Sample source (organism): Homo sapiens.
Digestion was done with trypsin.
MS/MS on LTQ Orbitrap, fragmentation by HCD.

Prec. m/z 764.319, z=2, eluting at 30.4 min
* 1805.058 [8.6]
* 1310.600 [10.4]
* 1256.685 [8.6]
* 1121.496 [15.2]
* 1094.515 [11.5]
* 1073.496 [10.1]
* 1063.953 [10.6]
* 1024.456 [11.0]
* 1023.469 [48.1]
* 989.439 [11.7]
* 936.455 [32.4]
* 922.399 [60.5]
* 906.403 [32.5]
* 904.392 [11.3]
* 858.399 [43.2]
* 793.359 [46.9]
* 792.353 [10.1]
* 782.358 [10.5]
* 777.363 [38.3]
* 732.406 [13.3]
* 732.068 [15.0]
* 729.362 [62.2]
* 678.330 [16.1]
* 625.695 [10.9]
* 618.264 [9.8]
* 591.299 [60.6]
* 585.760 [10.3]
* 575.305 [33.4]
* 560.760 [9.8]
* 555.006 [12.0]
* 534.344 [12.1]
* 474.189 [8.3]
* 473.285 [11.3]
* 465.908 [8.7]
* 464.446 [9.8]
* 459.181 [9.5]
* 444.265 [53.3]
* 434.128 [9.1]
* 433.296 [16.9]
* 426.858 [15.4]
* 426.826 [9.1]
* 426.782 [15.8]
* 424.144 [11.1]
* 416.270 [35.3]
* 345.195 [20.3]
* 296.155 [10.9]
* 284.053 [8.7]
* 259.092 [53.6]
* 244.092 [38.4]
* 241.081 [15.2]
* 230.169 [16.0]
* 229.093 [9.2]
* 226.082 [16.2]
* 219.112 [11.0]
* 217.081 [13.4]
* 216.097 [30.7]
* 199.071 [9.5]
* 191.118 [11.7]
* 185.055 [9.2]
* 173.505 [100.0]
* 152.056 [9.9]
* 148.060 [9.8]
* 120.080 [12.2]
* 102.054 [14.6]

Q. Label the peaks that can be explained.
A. 102.054: imm E, 148.060: y1, 230.169: tag ion, 259.092: y2-H2O, 345.195: b1, 416.270: a2, 444.265: b2, 459.181: int. ETNN, 591.299: b3, 678.330: b4, 729.362: b5-CH4SO, 793.359: b5, 858.399: b6-CH4SO, 904.392: b6-H2O, 922.399: b6, 1073.496: b8-CH4SO

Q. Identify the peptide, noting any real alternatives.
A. (+229.16)-DVM(+15.99)SDETNNEE - confident, 99%

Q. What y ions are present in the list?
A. y1.

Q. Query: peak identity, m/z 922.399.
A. The ion observed at m/z 922.399 is b6. It represents the first 6 residues (DVMSDE), charge 1+.

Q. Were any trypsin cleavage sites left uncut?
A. It has none.

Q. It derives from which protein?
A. Microtubule-associated protein 1B (MAP1B, P46821), residues 1141 to 1151.